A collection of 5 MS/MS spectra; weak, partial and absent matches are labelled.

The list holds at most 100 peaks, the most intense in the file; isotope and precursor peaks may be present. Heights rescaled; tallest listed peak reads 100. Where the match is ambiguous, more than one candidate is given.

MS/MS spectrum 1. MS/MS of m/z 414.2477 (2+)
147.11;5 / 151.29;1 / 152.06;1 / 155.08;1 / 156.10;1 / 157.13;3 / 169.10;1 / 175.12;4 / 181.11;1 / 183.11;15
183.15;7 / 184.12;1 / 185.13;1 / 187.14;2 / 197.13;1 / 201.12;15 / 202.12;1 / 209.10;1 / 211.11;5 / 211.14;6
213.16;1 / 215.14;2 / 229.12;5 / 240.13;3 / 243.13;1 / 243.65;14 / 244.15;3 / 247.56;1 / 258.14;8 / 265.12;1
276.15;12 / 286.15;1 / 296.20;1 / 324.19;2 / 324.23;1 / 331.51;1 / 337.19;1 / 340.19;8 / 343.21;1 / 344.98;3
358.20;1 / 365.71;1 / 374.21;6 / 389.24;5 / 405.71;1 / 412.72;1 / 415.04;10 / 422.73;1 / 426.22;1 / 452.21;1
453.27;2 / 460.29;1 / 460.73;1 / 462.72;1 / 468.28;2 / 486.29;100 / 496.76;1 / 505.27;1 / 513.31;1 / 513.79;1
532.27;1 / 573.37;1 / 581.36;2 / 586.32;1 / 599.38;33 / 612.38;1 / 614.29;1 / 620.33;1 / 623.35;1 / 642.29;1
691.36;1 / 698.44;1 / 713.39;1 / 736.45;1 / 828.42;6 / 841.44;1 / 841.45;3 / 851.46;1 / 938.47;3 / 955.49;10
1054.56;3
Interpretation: EVLPIEK, 0.95
Backbone bonds with an ion: 6 of 6
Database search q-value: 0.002
From protein: Acyl-CoA dehydrogenase family member 11 (acds-10, O01590)
Protein's organism: Caenorhabditis elegans
Order not shown by the fragments: none
Ions assigned: y1+ 147.11, int(LP-CO) 183.15, a2+ 201.12, a2+ isotope 202.12, b2-H2O+ 211.11, int(LP) 211.14, int(VL) 213.16, int(IE-CO) 215.14, b2+ 229.12, int(IE) 243.13, y4++ 243.65, y4++ isotope 244.15, y2-H2O+ 258.14, y2+ 276.15, b3-H2O+ 324.19, int(LPI) 324.23, int(PIE) 340.19, y3+ 389.24, int(LPIE) 453.27, y4-H2O+ 468.28, y4+ 486.29, y5-H2O+ 581.36, y5+ 599.38, y6+ 698.44

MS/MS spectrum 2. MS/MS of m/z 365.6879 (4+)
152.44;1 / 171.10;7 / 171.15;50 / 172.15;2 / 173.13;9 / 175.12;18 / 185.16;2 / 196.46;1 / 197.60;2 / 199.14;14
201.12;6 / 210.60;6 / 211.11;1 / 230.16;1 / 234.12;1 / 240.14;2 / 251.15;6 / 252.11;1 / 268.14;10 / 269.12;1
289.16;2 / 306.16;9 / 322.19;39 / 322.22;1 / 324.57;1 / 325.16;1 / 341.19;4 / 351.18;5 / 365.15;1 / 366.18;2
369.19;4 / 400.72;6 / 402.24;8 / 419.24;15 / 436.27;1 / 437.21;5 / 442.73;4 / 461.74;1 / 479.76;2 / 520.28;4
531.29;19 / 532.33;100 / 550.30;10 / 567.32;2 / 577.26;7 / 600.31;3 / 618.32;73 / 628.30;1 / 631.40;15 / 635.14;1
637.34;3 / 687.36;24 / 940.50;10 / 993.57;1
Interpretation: no reliable match

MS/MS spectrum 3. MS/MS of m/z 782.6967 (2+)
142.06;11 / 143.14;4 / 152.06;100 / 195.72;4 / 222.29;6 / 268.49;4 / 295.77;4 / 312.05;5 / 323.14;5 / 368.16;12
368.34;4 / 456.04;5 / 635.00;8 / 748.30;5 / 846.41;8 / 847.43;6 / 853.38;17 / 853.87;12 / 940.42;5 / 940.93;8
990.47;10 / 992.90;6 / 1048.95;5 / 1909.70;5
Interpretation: no confident match

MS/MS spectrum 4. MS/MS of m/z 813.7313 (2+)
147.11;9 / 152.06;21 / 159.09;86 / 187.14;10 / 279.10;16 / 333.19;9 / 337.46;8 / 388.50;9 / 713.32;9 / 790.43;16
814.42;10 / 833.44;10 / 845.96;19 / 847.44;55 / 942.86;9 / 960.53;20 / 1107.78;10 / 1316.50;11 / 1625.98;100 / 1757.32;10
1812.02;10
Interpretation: unassigned

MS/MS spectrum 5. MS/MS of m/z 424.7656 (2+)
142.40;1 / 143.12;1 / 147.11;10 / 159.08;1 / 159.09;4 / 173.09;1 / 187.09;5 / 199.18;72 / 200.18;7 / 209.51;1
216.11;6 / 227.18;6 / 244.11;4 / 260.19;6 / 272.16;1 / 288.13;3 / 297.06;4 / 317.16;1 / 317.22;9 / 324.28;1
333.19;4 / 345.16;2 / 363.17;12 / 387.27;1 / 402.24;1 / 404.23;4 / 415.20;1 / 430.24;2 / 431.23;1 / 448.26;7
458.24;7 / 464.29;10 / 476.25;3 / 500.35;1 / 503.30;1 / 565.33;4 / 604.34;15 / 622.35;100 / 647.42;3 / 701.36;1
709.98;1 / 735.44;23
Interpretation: LIGTFGLK, 0.99
Backbone bonds with an ion: 7 of 7
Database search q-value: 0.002
From protein: Small ribosomal subunit protein uS4 (rps-9, Q20228)
Protein's organism: Caenorhabditis elegans
Order not shown by the fragments: none
Ions assigned: y1+ 147.11, int(GT) 159.08, a2+ 199.18, a2+ isotope 200.18, b2+ 227.18, y2+ 260.19, y3+ 317.22, int(GTFG) 363.17, y4+ 464.29, y5+ 565.33, y6-H2O+ 604.34, y6+ 622.35, y7+ 735.44

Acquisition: Sample: Caenorhabditis elegans. The peptides come from proteins digested with trypsin. The instrument in this experiment was Q Exactive. Where isotope peaks gave a fragment's charge, it was converted to its singly charged m/z.